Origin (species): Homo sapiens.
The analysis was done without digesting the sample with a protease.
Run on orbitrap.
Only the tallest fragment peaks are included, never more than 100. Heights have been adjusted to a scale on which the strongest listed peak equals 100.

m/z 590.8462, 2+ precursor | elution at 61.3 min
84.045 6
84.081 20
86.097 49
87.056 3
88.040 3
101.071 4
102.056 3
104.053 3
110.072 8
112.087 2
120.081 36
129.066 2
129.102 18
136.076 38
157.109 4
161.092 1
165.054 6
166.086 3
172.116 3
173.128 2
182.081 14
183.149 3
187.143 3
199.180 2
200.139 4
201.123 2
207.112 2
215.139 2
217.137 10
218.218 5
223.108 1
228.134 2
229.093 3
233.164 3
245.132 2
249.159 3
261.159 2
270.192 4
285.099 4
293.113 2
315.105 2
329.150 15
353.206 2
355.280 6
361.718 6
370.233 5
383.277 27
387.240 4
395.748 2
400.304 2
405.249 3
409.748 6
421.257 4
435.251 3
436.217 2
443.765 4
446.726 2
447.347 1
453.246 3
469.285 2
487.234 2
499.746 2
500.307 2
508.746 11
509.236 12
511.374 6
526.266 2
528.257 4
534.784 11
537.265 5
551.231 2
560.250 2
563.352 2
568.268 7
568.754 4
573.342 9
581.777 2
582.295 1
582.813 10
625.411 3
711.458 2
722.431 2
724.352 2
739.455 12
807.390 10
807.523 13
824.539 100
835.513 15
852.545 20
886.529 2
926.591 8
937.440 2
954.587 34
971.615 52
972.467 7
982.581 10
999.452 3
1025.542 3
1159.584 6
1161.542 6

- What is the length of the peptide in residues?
  The peptide has 9 residues.

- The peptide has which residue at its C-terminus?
  Tyrosine, Y.

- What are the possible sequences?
  RIIKNNIFY
Match probability: 99%

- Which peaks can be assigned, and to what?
  182.081 y1, 329.150 y2, 270.192 b2, 383.277 b3, 511.374 b4, 625.411 b5, 739.455 b6, 370.233 b6++, 852.545 b7, 500.307 b8++, 722.431 b6-NH3, 361.718 b6-NH3++, 835.513 b7-NH3, 982.581 b8-NH3, 355.280 a3, 711.458 a6, 84.081 imm(K-NH3), 86.097 imm(L/I), 87.056 imm(N), 112.087 imm(R-NH3), 120.081 imm(F), 136.076 imm(Y)

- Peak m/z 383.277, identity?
  m/z 383.277 is identified as b3, representing the first 3 residues (RII), charge 1+.